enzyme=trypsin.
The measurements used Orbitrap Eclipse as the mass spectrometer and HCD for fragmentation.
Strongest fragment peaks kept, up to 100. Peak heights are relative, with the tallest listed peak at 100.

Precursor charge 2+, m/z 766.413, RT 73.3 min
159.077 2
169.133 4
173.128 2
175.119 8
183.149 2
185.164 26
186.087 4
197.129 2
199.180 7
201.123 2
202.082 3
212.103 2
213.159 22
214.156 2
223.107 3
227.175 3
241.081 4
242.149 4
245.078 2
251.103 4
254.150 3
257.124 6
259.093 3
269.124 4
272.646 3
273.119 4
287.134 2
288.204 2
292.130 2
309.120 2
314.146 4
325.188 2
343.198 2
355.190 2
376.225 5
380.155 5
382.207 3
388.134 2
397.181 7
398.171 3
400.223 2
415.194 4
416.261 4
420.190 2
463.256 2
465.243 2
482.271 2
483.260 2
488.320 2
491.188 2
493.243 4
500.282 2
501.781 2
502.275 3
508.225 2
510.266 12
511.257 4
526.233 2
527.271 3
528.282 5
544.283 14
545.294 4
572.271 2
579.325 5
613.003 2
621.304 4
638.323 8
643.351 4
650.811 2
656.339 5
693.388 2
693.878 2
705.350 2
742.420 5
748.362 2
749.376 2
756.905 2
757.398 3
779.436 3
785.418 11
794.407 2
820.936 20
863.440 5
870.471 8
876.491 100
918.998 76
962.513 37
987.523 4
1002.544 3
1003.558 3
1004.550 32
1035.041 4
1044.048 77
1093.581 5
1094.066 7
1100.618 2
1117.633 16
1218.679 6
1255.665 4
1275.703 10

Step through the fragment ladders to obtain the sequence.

Precursor neutral mass is 1530.811 Da (m/z 766.413, charge state 2+).

y ladder as read from the C-terminus, with water plus a proton (19.018) as the base:
y1 175.119: +156.101 = R
y2 288.204: +113.085 = L/I
y3 416.261: +128.057 = Q
y4 579.325: +163.064 = Y
y6 779.436: +200.111 = a gap, perhaps L/I + S, or T + V
y7 876.491: +97.055 = P
y8 1004.550: +128.059 = Q
y9 1117.633: +113.083 = L/I
y10 1218.679: +101.046 = T
y11 1275.703: +57.024 = G
Delta mass, final y ion to intact peptide (MH+): 256.12 = perhaps Q + Q

b series, reading in from the N-terminus, initial value a proton (1.007):
b(n) 257.124: +256.117 = perhaps Q + Q
b(n) 314.146: +57.022 = G
b(n) 415.194: +101.048 = T
b(n) 528.282: +113.088 = L/I
b(n) 656.339: +128.057 = Q

Partial sequence: [gap 256.117]GTLQP[gap 200.111]YQLR. L = Leu or Ile.

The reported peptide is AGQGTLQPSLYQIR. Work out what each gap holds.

256.117 Da is AGQ, whose residues add up to 256.117.
200.111 Da is SL, whose residues add up to 200.116.
Peptide mass: 1530.815 Da (calculated).

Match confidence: very strong
Assigned peaks: 175.119 = y1; 257.124 = b3; 269.124 = int. QGT-H2O; 287.134 = int. QGT; 288.204 = y2; 314.146 = b4; 325.188 = int. TLQ-H2O; 343.198 = int. TLQ; 397.181 = b5-H2O; 398.171 = b5-NH3; 415.194 = b5; 416.261 = y3; 500.282 = a6; 510.266 = b6-H2O; 511.257 = b6-NH3; 528.282 = b6; 579.325 = y4; 638.323 = b7-H2O; 656.339 = b7; 693.388 = y12-H2O++; 693.878 = y12-NH3++; 779.436 = y6; 876.491 = y7; 987.523 = y8-NH3; 1004.550 = y8; 1100.618 = y9-NH3; 1117.633 = y9; 1218.679 = y10; 1275.703 = y11
Likely also present: IVYSPVAGTRPSESIVVPGNTR [z=3] - 213.159 = b2; 376.225 = b3; 463.256 = b4; 544.283 = y5; 643.351 = y6; 742.420 = y7; 1255.665 = y12